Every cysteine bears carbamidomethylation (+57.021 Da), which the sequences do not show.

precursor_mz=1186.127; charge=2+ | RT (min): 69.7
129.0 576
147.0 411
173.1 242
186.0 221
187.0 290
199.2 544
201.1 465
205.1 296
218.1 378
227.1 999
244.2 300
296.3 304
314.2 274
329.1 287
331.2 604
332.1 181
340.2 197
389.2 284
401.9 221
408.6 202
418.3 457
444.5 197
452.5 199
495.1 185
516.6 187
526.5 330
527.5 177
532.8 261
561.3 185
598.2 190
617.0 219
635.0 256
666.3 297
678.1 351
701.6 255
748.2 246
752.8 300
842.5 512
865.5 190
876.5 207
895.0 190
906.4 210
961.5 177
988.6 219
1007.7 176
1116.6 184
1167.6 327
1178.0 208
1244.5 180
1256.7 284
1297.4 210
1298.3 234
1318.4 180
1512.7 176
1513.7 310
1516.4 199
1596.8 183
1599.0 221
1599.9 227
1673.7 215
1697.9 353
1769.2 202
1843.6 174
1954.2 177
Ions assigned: 147.0 y(1), 218.1 y(2), 331.2 y(3), 418.3 y(4), 988.6 y(9), 227.1 b(2), 526.5 b(5), 1167.6 b(11), 1512.7 b(14), 129.0 y(1)-18, 201.1 y(2)-17, 314.2 y(3)-17, 199.2 a(2), 1178.0 precursor-17(2+)
First choice: LLVSLAQGNRDESENVDISIAK
Match probability: 0.90
Other candidates: none
PTMs: none
Calculated mass: 2370.2391 Da
Cleavages seen: 9 of 21
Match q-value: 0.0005
Protein: Annexin (anxa11a, B8A4V2)
Residues: 358-379
Organism: Danio rerio

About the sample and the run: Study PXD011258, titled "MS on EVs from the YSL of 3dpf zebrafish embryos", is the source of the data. The origin of the sample is Danio rerio. The study characterises extracellular vesicles (exosomes) in zebrafish using CD63-pHluorin as a marker. EVs from cultured zebrafish fibroblasts were profiled first. Then EVs from dissociated 3 dpf embryos expressing CD63-pHluorin in the yolk syncytial layer were enriched by GFP-trap and compared with a background pull-down from non-expressing control embryos. Proteolytic enzyme: trypsin. MS/MS on LTQ Orbitrap, fragmentation by HCD. Low-resolution MS/MS; allow 0.5 m/z on fragment masses.